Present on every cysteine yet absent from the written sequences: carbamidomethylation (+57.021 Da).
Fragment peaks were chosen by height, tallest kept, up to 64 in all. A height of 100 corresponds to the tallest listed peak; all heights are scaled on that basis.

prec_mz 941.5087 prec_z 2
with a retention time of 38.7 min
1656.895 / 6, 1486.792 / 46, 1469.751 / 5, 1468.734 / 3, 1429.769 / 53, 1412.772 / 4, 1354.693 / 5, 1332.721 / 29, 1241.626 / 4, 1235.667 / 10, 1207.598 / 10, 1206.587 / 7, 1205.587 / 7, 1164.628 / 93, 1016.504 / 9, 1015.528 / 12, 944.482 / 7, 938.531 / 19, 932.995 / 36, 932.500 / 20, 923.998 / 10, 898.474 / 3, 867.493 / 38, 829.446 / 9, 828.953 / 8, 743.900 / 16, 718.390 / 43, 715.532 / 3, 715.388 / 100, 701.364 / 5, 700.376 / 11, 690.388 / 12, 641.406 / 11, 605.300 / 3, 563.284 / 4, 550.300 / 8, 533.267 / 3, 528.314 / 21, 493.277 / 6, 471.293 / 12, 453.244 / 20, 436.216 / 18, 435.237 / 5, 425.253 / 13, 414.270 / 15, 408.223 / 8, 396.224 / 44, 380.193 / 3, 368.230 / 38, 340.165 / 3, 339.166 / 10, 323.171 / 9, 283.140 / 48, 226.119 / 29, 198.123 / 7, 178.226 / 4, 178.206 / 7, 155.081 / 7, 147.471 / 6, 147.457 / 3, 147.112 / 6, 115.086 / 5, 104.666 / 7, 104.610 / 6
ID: PQGLGPPAPEAPELGGPGLK, almost certain, 99%
Modifications: none | Monoisotopic mass: 1880.9996 Da | Precursor mass error: +1.7 ppm | Share of listed intensity explained: 87% | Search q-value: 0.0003 | Observed mass: 1881.003 Da | Peptide ends: one end was not made by the enzyme | Order not fixed by the main ion series: P1-Q2, P9-E10, P12-E13, P17-L19
Fragment annotation:
| m/z | ion |
|---|---|
| 147.112 | y1 |
| 155.081 | internal GP |
| 198.123 | a2 |
| 226.119 | b2 |
| 283.140 | b3 |
| 323.171 | internal GPPA |
| 368.230 | a4 |
| 396.224 | b4 |
| 414.270 | y4 |
| 425.253 | a5 |
| 435.237 | b5-H2O |
| 436.216 | b5-NH3 |
| 453.244 | b5 |
| 471.293 | y5 |
| 528.314 | y6 |
| 533.267 | b6-NH3 |
| 550.300 | b6 |
| 563.284 | internal PPAPEA |
| 690.388 | a8 |
| 700.376 | b8-H2O |
| 701.364 | b8-NH3 |
| 715.388 | y15^2 |
| 718.390 | b8 |
| 743.900 | y16^2 |
| 828.953 | y18^2 |
| 829.446 | y18^2 M+1 |
| 867.493 | y9 |
| 932.500 | p-H2O^2 |
| 932.995 | p-NH3^2 |
| 938.531 | y10 |
| 944.482 | b10 |
| 1015.528 | b11 |
| 1164.628 | y12 |
| 1235.667 | y13 |
| 1241.626 | b13 |
| 1332.721 | y14 |
| 1354.693 | b14 |
| 1429.769 | y15 |
| 1468.734 | b16 |
| 1469.751 | b16 M+1 |
| 1486.792 | y16 |
| 1656.895 | y18 |

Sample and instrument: Conditions of this sample: run type: standard; material: synthetic tryptic peptide pool. Instrument: Orbitrap Fusion ETD, HCD. Source: synthetic peptides.